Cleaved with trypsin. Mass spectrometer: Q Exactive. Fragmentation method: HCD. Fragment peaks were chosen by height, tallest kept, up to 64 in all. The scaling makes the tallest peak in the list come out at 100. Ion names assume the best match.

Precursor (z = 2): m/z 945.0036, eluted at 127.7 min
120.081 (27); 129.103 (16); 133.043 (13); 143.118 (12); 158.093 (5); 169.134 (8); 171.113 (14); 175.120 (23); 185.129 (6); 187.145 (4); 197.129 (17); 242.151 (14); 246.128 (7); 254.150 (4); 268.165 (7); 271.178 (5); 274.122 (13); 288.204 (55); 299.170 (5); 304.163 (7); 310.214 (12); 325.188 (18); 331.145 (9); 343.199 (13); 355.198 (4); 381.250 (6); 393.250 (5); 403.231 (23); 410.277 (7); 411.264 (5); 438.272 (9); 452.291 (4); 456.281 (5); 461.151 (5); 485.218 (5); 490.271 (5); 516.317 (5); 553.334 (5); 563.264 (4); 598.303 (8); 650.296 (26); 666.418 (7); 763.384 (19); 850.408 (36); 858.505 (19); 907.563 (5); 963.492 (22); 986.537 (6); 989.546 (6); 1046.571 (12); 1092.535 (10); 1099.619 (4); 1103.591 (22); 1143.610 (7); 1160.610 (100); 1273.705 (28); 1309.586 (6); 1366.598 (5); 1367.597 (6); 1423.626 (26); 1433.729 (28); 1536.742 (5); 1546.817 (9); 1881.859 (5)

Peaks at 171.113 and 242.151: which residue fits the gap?
Between the peaks lies a gap of 71.038, matching alanine (A), for which the residue mass is 71.037.

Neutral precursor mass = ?
1887.993 Da, which is the difference m/z − 1.00728 multiplied by 2.

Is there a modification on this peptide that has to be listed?
Yes. On the peptide: carbamidomethylation on C6.

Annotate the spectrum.
y1+ +R (175.120); y2+ +E (304.163); y3+ +V (403.231); y4+ +I (516.317); y8+ (858.505); y9+ +M (989.546); y10+ +G (1046.571); y11+ +G (1103.591); y12+ +G (1160.610); y13+ +I (1273.705); y14+ +C(cam) (1433.729); y15+ +L (1546.817); b2+ +GL (171.113); b3+ +A (242.151); b4+ +T (343.199); b5+ +L (456.281); y1-NH3+ (158.093); b4-H2O+ (325.188); b5-H2O+ (438.272); b6-H2O+ (598.303); a2+ (143.118); LA internal (185.129); LC(cam)-CO internal (246.128); LC(cam) internal (274.122); C(cam)IG internal (331.145); immonium C(cam) (133.043)

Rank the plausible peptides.
GLATLC(cam)IGGGMGTALIVER
Reliability: 99%

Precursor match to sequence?
Referenced to the computed m/z of 945.0028, the error is +0.9 ppm.

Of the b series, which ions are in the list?
b2, b3, b4 and b5.